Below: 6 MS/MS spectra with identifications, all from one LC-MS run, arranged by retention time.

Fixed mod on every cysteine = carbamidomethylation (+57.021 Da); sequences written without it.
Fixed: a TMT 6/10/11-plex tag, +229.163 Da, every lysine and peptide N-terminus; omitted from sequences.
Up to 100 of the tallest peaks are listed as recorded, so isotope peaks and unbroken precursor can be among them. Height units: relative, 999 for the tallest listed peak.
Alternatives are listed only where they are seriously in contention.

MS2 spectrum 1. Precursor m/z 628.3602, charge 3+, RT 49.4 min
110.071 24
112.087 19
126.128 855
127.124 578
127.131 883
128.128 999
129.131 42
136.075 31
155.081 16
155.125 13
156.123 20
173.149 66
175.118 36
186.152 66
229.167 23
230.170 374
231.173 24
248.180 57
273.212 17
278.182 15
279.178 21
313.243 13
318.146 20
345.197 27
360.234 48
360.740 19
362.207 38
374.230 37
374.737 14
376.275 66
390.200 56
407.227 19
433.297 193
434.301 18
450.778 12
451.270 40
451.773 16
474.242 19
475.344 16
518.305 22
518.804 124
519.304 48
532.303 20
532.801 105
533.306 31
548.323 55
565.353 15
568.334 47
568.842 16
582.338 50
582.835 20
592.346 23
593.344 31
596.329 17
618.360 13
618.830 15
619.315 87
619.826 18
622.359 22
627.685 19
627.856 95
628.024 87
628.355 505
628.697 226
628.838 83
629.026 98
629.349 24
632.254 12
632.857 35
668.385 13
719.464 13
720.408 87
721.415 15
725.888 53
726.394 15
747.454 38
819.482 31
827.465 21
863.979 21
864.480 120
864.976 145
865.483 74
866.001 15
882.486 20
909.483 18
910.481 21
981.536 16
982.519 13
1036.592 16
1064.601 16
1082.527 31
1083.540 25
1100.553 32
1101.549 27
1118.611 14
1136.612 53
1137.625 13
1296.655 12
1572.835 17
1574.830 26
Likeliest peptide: CKPGYVTADGK
Match confidence: almost certain, 99%
Fragment assignments: 126.13 is reporter ion, 127.12 is reporter ion, 127.13 is reporter ion, 128.13 is reporter ion, 129.13 is reporter ion, 136.08 is Imm-Y, 230.17 is tag ion, 231.17 is tag ion isotope, 318.15 is PGY internal, 362.21 is a1, 374.23 is b2++, 376.28 is y1, 390.20 is b1, 433.30 is y2, 434.30 is y2 isotope, 451.27 is b4++, 451.77 is b4++ isotope, 532.80 is b5++, 533.31 is b5++ isotope, 548.32 is y3, 582.34 is b6++, 582.84 is b6++ isotope, 622.36 is p-H2O+++, 628.36 is p+++, 632.86 is b7++, 668.39 is b8++, 719.46 is a2, 720.41 is y5, 721.42 is y5 isotope, 725.89 is b9++, 726.39 is b9++ isotope, 747.45 is b2, 819.48 is y6, 1036.59 is a5, 1064.60 is b5, 1118.61 is y9-H2O, 1136.61 is y9, 1137.63 is y9 isotope

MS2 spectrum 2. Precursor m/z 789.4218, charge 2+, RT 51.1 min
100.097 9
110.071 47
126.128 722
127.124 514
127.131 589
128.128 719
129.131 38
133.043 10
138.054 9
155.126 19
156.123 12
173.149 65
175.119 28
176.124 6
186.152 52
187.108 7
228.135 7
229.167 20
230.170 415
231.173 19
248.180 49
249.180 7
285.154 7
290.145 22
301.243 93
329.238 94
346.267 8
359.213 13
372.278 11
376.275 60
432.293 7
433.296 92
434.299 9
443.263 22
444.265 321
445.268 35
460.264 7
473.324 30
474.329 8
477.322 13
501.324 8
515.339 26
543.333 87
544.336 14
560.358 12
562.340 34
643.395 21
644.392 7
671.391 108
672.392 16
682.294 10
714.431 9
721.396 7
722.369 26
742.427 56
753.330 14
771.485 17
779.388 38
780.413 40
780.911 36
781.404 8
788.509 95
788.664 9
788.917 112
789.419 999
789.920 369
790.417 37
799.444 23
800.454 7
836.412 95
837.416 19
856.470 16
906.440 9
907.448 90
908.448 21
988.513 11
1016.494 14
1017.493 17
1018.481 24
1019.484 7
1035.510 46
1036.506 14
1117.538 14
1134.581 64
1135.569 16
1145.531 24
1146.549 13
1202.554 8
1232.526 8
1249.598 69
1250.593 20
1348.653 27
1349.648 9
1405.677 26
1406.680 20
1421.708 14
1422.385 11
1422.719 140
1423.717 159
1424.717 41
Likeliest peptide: VDVQAGGCEGK
Match confidence: almost certain, 99%
Fragment assignments: 126.13 is reporter ion, 127.12 is reporter ion, 127.13 is reporter ion, 128.13 is reporter ion, 129.13 is reporter ion, 133.04 is Imm-C(cam), 228.14 is VQ internal, 230.17 is tag ion, 231.17 is tag ion isotope, 301.24 is a1, 329.24 is b1, 376.28 is y1, 433.30 is y2, 434.30 is y2 isotope, 444.27 is b2, 445.27 is b2 isotope, 515.34 is a3, 543.33 is b3, 544.34 is b3 isotope, 562.34 is y3, 643.40 is a4, 671.39 is b4, 672.39 is b4 isotope, 714.43 is a5, 722.37 is y4, 742.43 is b5, 779.39 is y5, 780.41 is p-H2O++, 780.91 is p-H2O++ isotope, 789.42 is p++, 789.92 is p++ isotope, 790.42 is p++ 2nd isotope, 799.44 is b6, 800.45 is b6 isotope, 836.41 is y6, 837.42 is y6 isotope, 856.47 is b7, 907.45 is y7, 908.45 is y7 isotope, 1016.49 is b8, 1017.49 is y8-H2O, 1018.48 is y8-NH3, 1019.48 is y8-NH3 isotope, 1035.51 is y8, 1036.51 is y8 isotope, 1117.54 is y9-NH3, 1134.58 is y9, 1202.55 is b10, 1249.60 is y10, 1250.59 is y10 isotope

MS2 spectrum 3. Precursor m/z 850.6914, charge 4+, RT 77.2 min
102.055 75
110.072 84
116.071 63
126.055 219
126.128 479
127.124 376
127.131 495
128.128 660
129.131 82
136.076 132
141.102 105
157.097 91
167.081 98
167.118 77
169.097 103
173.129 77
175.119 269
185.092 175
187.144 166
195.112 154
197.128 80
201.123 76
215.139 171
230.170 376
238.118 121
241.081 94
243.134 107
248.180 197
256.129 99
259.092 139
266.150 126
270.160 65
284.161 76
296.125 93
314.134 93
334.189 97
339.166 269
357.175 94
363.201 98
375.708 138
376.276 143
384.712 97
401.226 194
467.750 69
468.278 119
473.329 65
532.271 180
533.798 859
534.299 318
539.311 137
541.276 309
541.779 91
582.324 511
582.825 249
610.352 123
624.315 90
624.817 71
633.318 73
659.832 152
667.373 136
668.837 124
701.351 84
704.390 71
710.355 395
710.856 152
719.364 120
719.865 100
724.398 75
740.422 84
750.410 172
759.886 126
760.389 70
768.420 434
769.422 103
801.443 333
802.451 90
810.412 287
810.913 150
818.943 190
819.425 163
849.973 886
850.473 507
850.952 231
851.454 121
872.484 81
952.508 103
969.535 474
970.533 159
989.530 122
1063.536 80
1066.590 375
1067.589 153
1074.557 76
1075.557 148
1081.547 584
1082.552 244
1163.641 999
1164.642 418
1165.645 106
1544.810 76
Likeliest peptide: THAAGTPSEPSATVTIEELDPPPAPTLTVDR
Match confidence: almost certain, 99%
Fragment assignments: 102.06 is Imm-E, 110.07 is Imm-H, 126.13 is reporter ion, 127.12 is reporter ion, 127.13 is reporter ion, 128.13 is reporter ion, 129.13 is reporter ion, 141.10 is PA-CO internal, 157.10 is PS-CO internal, 167.08 is PS-H2O internal, 169.10 is PA internal, 173.13 is TV-CO internal, 175.12 is y1, 185.09 is PS internal, 187.14 is TI-CO internal, 195.11 is y3++, 197.13 is TI-H2O internal, 201.12 is TV internal, 215.14 is TI internal, 230.17 is tag ion, 238.12 is GTP-H2O internal, 241.08 is EE-H2O internal, 243.13 is IE internal, 256.13 is GTP internal, 259.09 is EE internal, 266.15 is PPA internal, 270.16 is b3++, 296.13 is PSE-H2O internal, 314.13 is PSE internal, 334.19 is b5++, 357.18 is PSAT internal, 363.20 is PPPA internal, 375.71 is b6-H2O++, 384.71 is b6++, 401.23 is y7++, 467.75 is b8-H2O++, 468.28 is b2, 532.27 is b9-H2O++, 533.80 is y10++, 534.30 is y10++ isotope, 539.31 is b3, 541.28 is b9++, 541.78 is b9++ isotope, 582.32 is y11++, 582.83 is y11++ isotope, 610.35 is b4, 624.32 is b11-H2O++, 624.82 is b11-H2O++ isotope, 633.32 is b11++, 659.83 is b12-H2O++, 667.37 is b5, 668.84 is b12++, 704.39 is y6, 710.36 is b13-H2O++, 710.86 is b13-H2O++ isotope, 719.36 is b13++, 719.87 is b13++ isotope, 740.42 is a6, 750.41 is b6-H2O, 759.89 is b14-H2O++, 760.39 is b14-H2O++ isotope, 768.42 is b6, 769.42 is b6 isotope, 801.44 is y7, 802.45 is y7 isotope, 810.41 is b15-H2O++, 810.91 is b15-H2O++ isotope, 819.43 is b15++, 872.48 is y8, 952.51 is b8, 969.54 is y9, 970.53 is y9 isotope, 1063.54 is b9-H2O, 1066.59 is y10, 1067.59 is y10 isotope, 1081.55 is b9, 1082.55 is b9 isotope, 1163.64 is y11, 1164.64 is y11 isotope, 1165.65 is y11 2nd isotope

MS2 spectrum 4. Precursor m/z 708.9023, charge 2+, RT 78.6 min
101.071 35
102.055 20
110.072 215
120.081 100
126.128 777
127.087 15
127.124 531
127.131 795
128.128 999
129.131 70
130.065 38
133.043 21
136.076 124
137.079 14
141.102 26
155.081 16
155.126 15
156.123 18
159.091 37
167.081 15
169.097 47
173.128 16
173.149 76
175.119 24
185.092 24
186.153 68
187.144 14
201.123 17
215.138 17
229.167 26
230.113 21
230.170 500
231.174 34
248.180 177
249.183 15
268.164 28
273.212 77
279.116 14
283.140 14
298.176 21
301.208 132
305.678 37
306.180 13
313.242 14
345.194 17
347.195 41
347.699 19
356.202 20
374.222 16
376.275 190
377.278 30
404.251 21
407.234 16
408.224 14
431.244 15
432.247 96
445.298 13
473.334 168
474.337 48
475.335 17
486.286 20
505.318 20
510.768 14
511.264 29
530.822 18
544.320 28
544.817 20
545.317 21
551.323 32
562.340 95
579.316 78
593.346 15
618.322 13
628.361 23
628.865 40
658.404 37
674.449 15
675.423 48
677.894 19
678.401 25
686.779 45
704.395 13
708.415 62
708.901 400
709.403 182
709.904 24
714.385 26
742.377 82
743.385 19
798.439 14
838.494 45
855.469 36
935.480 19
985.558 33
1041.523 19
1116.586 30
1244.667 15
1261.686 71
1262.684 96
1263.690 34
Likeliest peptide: AMFYIGEK
Match confidence: almost certain, 99%
Fragment assignments: 102.06 is Imm-E, 120.08 is Imm-F, 126.13 is reporter ion, 127.12 is reporter ion, 127.13 is reporter ion, 128.13 is reporter ion, 129.13 is reporter ion, 136.08 is Imm-Y, 137.08 is Imm-Y isotope, 230.17 is tag ion, 231.17 is tag ion isotope, 273.21 is a1, 301.21 is b1, 376.28 is y1, 377.28 is y1 isotope, 404.25 is a2, 432.25 is b2, 505.32 is y2, 551.32 is a3, 562.34 is y3, 579.32 is b3, 658.40 is y4-NH3, 675.42 is y4, 708.90 is p++, 709.40 is p++ isotope, 709.90 is p++ 2nd isotope, 714.39 is a4, 742.38 is b4, 743.39 is b4 isotope, 838.49 is y5, 855.47 is b5, 985.56 is y6, 1041.52 is b7, 1116.59 is y7

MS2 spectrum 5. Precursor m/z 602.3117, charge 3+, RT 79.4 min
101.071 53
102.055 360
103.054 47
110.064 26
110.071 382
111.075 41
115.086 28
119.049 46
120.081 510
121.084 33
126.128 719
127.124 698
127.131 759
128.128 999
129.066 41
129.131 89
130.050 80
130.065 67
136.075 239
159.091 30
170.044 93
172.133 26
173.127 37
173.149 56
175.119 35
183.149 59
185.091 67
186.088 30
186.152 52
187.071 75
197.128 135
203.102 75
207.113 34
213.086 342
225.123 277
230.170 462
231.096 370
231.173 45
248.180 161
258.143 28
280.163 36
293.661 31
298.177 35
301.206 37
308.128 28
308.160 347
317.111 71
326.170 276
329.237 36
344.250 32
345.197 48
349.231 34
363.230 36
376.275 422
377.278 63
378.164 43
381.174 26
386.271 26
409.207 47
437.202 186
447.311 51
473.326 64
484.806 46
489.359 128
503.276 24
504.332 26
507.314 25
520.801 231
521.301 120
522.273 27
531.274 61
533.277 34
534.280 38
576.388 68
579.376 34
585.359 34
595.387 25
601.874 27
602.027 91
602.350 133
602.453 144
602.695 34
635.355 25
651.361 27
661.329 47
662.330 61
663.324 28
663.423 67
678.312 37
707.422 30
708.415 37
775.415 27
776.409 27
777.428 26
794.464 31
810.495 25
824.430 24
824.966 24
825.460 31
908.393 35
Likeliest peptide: DWM(ox)TESFSSLK
Match confidence: almost certain, 99%
Fragment assignments: 102.06 is Imm-E, 120.08 is Imm-F, 121.08 is Imm-F isotope, 126.13 is reporter ion, 127.12 is reporter ion, 127.13 is reporter ion, 128.13 is reporter ion, 129.13 is reporter ion, 159.09 is Imm-W, 230.17 is tag ion, 231.17 is tag ion isotope, 345.20 is b1, 376.28 is y1, 377.28 is y1 isotope, 489.36 is y2, 503.28 is a2, 531.27 is b2, 576.39 is y3, 663.42 is y4, 678.31 is b3, 810.50 is y5, 908.39 is b5

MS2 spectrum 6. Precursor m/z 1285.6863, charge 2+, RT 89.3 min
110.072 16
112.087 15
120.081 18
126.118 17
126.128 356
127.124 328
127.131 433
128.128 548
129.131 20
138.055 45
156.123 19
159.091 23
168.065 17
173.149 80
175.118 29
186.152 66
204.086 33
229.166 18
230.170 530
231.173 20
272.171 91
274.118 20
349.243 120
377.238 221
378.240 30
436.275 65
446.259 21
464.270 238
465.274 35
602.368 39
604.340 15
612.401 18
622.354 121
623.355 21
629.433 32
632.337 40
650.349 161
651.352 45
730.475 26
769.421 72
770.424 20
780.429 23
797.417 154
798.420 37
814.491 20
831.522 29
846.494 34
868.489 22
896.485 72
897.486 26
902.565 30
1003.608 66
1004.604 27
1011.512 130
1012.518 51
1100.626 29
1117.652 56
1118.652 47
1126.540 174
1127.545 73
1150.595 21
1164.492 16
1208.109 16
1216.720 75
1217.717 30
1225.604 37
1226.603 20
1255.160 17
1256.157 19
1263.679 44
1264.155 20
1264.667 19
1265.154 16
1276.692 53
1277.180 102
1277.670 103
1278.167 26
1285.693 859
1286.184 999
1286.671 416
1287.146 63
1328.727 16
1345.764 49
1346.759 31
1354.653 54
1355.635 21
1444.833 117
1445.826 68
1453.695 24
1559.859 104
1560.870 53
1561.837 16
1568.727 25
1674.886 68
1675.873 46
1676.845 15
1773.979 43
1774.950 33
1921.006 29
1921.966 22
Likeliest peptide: FSWFVDDVEVNTATTKPR
Match confidence: almost certain, 99%
Fragment assignments: 112.09 is Imm-R-NH3, 120.08 is Imm-F, 126.12 is reporter ion, 126.13 is reporter ion, 127.12 is reporter ion, 127.13 is reporter ion, 128.13 is reporter ion, 129.13 is reporter ion, 159.09 is Imm-W, 175.12 is y1, 230.17 is tag ion, 231.17 is tag ion isotope, 272.17 is y2, 274.12 is SW internal, 349.24 is a1, 377.24 is b1, 378.24 is b1 isotope, 436.28 is a2, 446.26 is b2-H2O, 464.27 is b2, 465.27 is b2 isotope, 612.40 is y3-NH3, 622.35 is a3, 623.36 is a3 isotope, 629.43 is y3, 632.34 is b3-H2O, 650.35 is b3, 651.35 is b3 isotope, 730.48 is y4, 769.42 is a4, 770.42 is a4 isotope, 780.43 is y12++, 797.42 is b4, 798.42 is b4 isotope, 814.49 is y5-NH3, 831.52 is y5, 868.49 is a5, 896.49 is b5, 897.49 is b5 isotope, 902.57 is y6, 1003.61 is y7, 1004.60 is y7 isotope, 1011.51 is b6, 1012.52 is b6 isotope, 1100.63 is y8-NH3, 1117.65 is y8, 1118.65 is y8 isotope, 1126.54 is b7, 1127.55 is b7 isotope, 1216.72 is y9, 1217.72 is y9 isotope, 1225.60 is b8, 1226.60 is b8 isotope, 1276.69 is p-H2O++, 1277.18 is p-NH3++, 1277.67 is p-NH3++ isotope, 1278.17 is p-NH3++ 2nd isotope, 1285.69 is p++, 1286.18 is p++ isotope, 1328.73 is y10-NH3, 1345.76 is y10, 1346.76 is y10 isotope, 1354.65 is b9, 1444.83 is y11, 1445.83 is y11 isotope, 1559.86 is y12, 1560.87 is y12 isotope, 1674.89 is y13, 1921.01 is y15

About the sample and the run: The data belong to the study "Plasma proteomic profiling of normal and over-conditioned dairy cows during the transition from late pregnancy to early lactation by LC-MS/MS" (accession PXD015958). Organism(s): Bos taurus. Experimental condition: strain: Holstein; material: blood plasma. The enzyme used for digestion was trypsin. Measured on Q Exactive Plus.